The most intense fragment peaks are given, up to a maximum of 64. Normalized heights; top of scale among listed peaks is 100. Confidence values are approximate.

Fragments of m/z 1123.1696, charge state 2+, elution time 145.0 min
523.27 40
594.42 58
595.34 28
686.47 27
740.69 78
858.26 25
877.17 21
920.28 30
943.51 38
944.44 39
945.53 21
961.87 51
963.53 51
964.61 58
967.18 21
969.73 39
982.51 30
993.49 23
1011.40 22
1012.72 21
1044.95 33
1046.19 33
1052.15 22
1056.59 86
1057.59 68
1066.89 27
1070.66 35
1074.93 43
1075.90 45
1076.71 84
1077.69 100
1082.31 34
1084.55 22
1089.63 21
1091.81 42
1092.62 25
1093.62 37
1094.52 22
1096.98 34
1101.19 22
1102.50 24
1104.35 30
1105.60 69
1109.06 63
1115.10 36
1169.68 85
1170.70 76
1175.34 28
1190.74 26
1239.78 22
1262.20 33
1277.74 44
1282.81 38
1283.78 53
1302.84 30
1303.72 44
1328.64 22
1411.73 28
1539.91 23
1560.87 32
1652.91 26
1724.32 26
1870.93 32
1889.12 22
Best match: (tmt)-QSQLQELILQQIAFK(tmt)
How sure: highly likely
Calculated monoisotopic mass: 2244.3247 Da
Bonds covered: 7 of 14
Measured neutral mass: 2244.325 Da
Order not shown by the fragments: Q1-L4, Q5-E6, Q10-I12, F14-K15
Fragment ions: 523.27 y2 +FK(tmt) | 594.42 y3 +A | 963.53 y6 +QQI | 1076.71 y7 +L | 1302.84 y9 +LI | 686.47 b4 | 943.51 b6 +QE | 1056.59 b7 +L | 1169.68 b8 +I | 1282.81 b9 +L | 595.34 y3 isotope | 1057.59 b7 isotope | 1170.70 b8 isotope

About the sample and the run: Organism of origin: Homo sapiens. The sample: fraction: 5. Enzymatic digestion was performed using trypsin. Tandem mass spectra were obtained on Orbitrap Fusion Lumos by means of CID fragmentation. Fragments were measured at unit resolution, so match them within 0.5 m/z.